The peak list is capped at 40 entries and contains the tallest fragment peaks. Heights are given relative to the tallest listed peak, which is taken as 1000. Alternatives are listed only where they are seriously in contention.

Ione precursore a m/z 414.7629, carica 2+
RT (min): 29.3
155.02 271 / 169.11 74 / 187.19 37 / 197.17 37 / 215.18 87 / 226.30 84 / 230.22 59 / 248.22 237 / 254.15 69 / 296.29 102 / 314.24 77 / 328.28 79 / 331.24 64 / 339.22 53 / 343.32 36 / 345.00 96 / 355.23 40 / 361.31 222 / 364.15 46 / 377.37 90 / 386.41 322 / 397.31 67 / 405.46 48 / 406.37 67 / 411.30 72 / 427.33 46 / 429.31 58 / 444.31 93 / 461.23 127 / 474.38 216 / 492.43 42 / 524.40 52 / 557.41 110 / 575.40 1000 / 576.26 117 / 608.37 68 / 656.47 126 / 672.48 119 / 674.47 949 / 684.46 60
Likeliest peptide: GPVTLLTK (confident)
Mods: none; Monoisotopic mass: 827.5117 Da; Error: -0.5 ppm; Matched intensity: 70%; Bond coverage: 6 of 7; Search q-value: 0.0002; Observed mass: 827.511 Da; Stretches of unproven order: T7-K8
Assigned peaks: 248.22 y2, 361.31 y3, 474.38 y4, 575.40 y5, 674.47 y6, 386.41 y7++, 155.02 b2, 254.15 b3, 355.23 b4, 230.22 y2-H2O, 343.32 y3-H2O, 557.41 y5-H2O, 656.47 y6-H2O, 377.37 y7-H2O++, 226.30 a3, 576.26 y5 13C

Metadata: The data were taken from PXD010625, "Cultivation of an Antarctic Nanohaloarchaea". Sample conditions: run type: fraction series; organism: Candidatus Nanohaloarchaeum antarcticus with Halorubrum lacusprofundi (enrichment co-culture); material: cells (whole cell protein extract); extract: SDS-PAGE gel slice, in-gel trypsin digest; fraction: gel slice 95-175 kDa. Proteins were cut into peptides with trypsin. The data come from Orbitrap Fusion Lumos. Fragments were measured at unit resolution, so match them within 0.5 m/z.